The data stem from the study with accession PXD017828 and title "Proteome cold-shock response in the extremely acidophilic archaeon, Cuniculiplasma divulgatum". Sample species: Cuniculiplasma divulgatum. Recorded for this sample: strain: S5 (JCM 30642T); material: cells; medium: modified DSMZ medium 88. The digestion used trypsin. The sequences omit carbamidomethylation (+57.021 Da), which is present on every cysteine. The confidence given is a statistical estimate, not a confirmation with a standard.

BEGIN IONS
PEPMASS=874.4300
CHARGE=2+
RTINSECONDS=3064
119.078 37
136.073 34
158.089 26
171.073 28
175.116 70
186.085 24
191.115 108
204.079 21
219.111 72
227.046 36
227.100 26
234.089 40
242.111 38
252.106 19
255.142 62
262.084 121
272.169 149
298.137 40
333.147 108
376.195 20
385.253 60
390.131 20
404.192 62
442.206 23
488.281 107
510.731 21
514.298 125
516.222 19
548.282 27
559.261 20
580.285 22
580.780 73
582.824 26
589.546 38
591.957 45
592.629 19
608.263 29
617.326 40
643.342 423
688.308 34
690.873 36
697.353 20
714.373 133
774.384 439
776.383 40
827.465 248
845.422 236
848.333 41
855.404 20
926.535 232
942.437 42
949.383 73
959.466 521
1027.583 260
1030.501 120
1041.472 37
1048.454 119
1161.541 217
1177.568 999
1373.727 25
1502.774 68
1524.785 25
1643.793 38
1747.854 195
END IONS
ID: NMENVIAESEKENLK
How sure: 60%
Other contenders: none found
Observed mass: 1746.845 Da
Explained peaks:
y8-17: 959.466
y9-17: 1030.501
y12: 1373.727
y13: 1502.774
parent: 1747.854